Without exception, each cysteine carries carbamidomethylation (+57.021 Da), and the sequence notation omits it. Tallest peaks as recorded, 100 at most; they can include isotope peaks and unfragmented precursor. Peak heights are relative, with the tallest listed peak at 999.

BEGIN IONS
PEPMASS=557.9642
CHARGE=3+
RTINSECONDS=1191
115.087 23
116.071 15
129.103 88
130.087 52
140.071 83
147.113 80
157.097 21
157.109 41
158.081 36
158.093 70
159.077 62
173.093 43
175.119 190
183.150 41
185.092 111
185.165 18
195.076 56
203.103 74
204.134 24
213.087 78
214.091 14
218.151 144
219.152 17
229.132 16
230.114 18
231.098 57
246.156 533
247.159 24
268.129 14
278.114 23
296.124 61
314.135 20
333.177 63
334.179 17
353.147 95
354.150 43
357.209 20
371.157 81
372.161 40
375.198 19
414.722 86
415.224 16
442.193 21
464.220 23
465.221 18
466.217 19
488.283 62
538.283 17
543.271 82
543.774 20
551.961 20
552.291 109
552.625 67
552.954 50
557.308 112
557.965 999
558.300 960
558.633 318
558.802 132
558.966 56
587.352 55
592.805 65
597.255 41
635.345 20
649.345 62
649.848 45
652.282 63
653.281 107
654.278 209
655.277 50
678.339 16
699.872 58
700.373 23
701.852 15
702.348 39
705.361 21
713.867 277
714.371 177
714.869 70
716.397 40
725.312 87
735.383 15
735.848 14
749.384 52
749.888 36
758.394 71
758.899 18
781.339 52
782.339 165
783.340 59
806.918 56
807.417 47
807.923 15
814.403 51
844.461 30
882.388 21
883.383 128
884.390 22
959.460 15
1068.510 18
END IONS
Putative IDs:
- RIATDRDQEVIEAR: firm
Matched intensity: 59%
Protein match: DNA-directed RNA polymerase subunit beta' (rpoC, A1B017)
Measured neutral mass: 1670.871 Da
Stretches of unproven order: A3-R6
Assignments: y1 = 175.119, y2 = 246.156, y3 = 375.198, y4 = 488.283, y5 = 587.352, y6 = 716.397, y7 = 844.461, y12^2 = 701.852, y13^2 = 758.394, b6^2 = 357.209, b7^2 = 414.722, b9^2 = 543.271, b10^2 = 592.805, b11^2 = 649.345, b12^2 = 713.867, b13^2 = 749.384, y1-18 = 157.109, y1-17 = 158.093, y2-17 = 229.132, b9-17 = 1068.510, b12-17^2 = 705.361, precursor-18^3 = 551.961, precursor-17^3 = 552.291, precursor^3 = 557.965, y2 isotope = 247.159, b7^2 isotope = 415.224, b9^2 isotope = 543.774, precursor-17^3 isotope = 552.625, precursor-17^3 2nd isotope = 552.954, precursor^3 isotope = 558.300, precursor^3 2nd isotope = 558.633, precursor^3 3rd isotope = 558.966, b11^2 isotope = 649.848, b12^2 isotope = 714.371, b12^2 2nd isotope = 714.869, b13^2 isotope = 749.888, y13^2 isotope = 758.899

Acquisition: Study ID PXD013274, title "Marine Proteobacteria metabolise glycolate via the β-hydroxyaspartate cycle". Biological source: Paracoccus denitrificans PD1222. The sample: strain: PD1222; material: cells; time: mid-exponential phase; extract: SDS lysate, tryptic peptides (SP3). Digestion: trypsin. The instrument in this experiment was Q Exactive.